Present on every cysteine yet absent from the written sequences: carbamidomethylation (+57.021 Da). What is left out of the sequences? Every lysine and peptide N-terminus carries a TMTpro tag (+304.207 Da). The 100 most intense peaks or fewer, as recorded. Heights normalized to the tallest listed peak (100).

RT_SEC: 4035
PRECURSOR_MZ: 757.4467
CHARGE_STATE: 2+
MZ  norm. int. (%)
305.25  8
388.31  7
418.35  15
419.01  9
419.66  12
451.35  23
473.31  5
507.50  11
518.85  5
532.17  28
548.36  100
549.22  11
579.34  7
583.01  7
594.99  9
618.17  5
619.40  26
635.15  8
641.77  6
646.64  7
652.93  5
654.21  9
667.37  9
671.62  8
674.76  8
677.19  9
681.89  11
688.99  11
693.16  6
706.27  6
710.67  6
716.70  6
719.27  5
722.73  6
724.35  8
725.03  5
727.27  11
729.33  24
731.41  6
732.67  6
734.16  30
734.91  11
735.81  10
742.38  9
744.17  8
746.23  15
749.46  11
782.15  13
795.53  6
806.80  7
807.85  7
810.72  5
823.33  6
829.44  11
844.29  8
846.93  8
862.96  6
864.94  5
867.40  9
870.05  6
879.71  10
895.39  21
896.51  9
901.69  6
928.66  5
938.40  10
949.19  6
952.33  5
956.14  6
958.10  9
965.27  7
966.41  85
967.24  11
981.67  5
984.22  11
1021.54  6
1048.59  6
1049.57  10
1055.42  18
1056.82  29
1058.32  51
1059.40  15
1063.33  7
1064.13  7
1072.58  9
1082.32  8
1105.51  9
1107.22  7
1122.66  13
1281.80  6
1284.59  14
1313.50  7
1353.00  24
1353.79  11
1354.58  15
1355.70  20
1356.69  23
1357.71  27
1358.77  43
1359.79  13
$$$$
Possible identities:
1. SS[Formyl]QFLAPK 80%
2. S[Formyl]SQFLAPK 5%
From protein: START domain-containing protein 10 (Stard10, Q9JMD3)
Protein positions: 203-210
Organism: Mus musculus
What each peak is (top candidate): 451.35 = y1, 548.36 = y2, 619.40 = y3, 1122.66 = y7, 895.39 = b5, 966.41 = b6, 549.22 = y2 isotope, 896.51 = b5 isotope, 967.24 = b6 isotope

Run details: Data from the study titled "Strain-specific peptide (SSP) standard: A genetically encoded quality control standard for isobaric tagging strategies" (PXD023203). The sample was sourced from Mus musculus. Experimental condition: material: liver; mixed channels: liver from 8 mouse strains (129S1/SvImJ, A/J, C57BL/6J, CAST/EiJ, NOD/ShiLtJ, NZO/HlLtJ, PWK/PhJ, WSB/EiJ). Proteolytic enzyme: trypsin. Mass spectrometer Orbitrap Eclipse, fragmentation CID. Fragment tolerance: 0.5 m/z.